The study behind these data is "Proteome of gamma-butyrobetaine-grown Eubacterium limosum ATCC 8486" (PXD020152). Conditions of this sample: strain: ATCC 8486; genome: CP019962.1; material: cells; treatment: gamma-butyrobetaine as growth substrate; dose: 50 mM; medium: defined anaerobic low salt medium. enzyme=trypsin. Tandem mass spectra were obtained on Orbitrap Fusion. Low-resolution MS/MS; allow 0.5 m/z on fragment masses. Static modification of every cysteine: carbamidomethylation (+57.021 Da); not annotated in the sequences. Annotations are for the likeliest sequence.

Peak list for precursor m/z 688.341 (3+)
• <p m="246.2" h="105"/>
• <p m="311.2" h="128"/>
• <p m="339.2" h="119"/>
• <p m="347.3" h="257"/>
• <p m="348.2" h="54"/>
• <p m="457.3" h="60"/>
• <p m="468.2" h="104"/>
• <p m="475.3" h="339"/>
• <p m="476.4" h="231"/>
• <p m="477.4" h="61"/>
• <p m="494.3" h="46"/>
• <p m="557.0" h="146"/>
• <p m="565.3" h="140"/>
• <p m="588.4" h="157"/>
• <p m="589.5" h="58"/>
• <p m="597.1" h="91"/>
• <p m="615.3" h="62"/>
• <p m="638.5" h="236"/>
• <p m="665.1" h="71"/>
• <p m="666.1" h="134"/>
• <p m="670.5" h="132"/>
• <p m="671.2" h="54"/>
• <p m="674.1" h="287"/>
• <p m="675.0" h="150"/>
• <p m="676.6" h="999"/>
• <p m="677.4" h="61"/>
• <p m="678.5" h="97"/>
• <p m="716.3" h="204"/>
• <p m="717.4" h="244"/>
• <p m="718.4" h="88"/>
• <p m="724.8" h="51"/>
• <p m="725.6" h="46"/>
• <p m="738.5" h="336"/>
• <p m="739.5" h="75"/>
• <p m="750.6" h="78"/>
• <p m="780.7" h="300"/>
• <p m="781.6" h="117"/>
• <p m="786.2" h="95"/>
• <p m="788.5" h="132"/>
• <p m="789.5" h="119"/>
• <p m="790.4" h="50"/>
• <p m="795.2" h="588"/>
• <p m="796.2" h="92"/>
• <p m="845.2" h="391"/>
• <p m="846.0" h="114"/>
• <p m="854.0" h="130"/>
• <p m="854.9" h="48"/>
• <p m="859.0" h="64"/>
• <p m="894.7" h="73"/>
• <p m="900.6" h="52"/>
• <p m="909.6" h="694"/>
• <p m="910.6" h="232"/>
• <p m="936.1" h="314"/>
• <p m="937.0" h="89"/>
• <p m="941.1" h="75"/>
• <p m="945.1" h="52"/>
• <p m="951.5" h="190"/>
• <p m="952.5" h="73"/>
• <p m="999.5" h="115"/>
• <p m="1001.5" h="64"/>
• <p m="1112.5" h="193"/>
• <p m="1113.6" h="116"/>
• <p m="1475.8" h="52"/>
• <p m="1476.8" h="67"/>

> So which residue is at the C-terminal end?
It is arginine (R).

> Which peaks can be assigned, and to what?
246.2: y2
347.3: y3
475.3: y4
588.4: y5
717.4: y6
788.5: y7
951.5: y8
724.8: y12++
854.0: y14++
615.3: b6
716.3: b7
999.5: b9
1112.5: b10
557.0: b10++
638.5: b11++
674.1: b12++
1475.8: b13
738.5: b13++
795.2: b14++
859.0: b15++
909.6: b16++
945.1: b17++
457.3: y4-H2O
780.7: y13-H2O++
894.7: y15-H2O++
339.2: b4-H2O
468.2: b5-H2O
665.1: b12-H2O++
786.2: b14-H2O++
900.6: b16-H2O++
936.1: b17-H2O++
589.5: y5 13C
718.4: y6 13C
952.5: y8 13C
1113.6: b10 13C

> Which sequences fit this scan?
1. EGAVEETPWIYAELQTAR (confidence 99%)

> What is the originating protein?
Toll/interleukin-1 receptor domain-containing protein (B2M23_09290, A0AAC9W2I4), residues 146 to 163.

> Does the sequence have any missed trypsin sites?
None.

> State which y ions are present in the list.
y2, y3, y4, y5, y6, y7, y8, y12 and y14.

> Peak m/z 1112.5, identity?
m/z 1112.5, ion b10, the first 10 residues (EGAVEETPWI), charge 1+.